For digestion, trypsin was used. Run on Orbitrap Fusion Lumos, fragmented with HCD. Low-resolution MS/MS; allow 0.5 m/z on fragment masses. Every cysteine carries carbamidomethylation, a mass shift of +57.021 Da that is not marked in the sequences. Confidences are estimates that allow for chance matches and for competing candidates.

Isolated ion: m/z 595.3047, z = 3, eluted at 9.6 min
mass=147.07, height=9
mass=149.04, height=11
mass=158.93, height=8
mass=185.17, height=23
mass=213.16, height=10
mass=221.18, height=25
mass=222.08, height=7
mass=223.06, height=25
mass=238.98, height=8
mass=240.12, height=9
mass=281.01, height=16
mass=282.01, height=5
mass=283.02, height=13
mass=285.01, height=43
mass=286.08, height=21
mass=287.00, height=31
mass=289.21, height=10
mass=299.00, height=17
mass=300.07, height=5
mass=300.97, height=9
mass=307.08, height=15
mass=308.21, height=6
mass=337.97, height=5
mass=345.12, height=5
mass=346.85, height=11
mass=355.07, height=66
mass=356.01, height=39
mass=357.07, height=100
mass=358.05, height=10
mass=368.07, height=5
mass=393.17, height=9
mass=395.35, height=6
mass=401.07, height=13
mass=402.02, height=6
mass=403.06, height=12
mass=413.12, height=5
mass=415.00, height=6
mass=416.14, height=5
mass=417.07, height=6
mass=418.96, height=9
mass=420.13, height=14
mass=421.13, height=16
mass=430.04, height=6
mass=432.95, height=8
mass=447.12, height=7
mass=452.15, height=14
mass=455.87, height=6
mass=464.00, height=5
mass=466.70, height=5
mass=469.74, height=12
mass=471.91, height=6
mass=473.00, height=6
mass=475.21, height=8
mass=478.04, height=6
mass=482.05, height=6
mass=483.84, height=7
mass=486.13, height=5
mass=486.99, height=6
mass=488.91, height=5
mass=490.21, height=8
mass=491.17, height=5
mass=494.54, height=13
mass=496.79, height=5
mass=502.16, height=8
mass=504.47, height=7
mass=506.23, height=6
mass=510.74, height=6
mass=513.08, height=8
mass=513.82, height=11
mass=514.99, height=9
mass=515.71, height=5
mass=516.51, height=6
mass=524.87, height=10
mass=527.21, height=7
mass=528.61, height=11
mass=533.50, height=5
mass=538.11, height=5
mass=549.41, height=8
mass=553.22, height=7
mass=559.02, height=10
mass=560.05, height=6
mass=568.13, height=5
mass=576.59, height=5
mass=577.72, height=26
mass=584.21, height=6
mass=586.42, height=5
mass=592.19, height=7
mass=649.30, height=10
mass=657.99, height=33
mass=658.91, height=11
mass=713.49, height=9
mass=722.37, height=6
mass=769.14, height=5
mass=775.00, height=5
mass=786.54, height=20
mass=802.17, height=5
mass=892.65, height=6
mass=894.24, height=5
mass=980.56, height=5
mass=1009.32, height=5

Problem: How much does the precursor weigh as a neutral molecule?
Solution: 1782.892 Da, obtained as 3 × (m/z − 1.00728).

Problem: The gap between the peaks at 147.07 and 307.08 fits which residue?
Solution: The gap comes to 160.01. The residue that fits is cysteine (C) with carbamidomethylation, residue mass 160.03.

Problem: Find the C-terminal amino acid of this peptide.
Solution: Lysine [K].

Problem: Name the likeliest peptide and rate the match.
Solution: IVKEPTSHDNKDICK, confident

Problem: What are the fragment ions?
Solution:
m/z 657.99: y11++
m/z 185.17: a2+
m/z 786.54: y13++
m/z 307.08: y2+
m/z 420.13: y3+
m/z 559.02: y9++
m/z 524.87: y13+++
m/z 213.16: b2+
m/z 289.21: y2-H2O+
m/z 713.49: y12-H2O++
m/z 147.07: y1+
m/z 722.37: y12++